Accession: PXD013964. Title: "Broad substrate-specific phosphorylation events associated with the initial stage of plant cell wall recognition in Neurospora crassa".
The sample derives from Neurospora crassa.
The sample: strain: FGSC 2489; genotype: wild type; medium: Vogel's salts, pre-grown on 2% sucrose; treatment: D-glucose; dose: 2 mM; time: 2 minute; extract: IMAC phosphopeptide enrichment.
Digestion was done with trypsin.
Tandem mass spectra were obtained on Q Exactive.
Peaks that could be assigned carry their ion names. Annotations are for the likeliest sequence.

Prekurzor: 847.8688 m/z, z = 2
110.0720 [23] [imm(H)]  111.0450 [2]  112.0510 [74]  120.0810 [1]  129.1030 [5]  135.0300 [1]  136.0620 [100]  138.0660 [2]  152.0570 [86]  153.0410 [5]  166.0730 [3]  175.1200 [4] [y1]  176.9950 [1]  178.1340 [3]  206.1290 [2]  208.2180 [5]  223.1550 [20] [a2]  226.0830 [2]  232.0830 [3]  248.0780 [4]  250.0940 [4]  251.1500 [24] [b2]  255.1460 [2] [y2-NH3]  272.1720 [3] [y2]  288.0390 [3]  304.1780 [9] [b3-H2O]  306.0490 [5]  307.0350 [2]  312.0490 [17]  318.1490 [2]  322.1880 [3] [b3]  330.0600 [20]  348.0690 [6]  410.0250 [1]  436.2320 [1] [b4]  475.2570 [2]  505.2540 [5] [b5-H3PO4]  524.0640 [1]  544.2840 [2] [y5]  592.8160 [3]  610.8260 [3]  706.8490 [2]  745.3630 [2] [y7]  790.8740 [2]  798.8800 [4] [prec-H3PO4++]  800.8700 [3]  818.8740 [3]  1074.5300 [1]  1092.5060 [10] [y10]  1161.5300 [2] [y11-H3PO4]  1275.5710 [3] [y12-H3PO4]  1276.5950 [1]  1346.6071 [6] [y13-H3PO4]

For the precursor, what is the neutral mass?
1693.723 Da, the result of (m/z minus 1.00728) times 2.

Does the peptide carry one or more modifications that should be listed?
Yes, record phosphorylation on S5.

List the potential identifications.
* HLANS[Phospho]PSYNSGSQPR | near certain

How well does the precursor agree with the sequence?
Expected m/z 847.8678; deviation +1.2 ppm.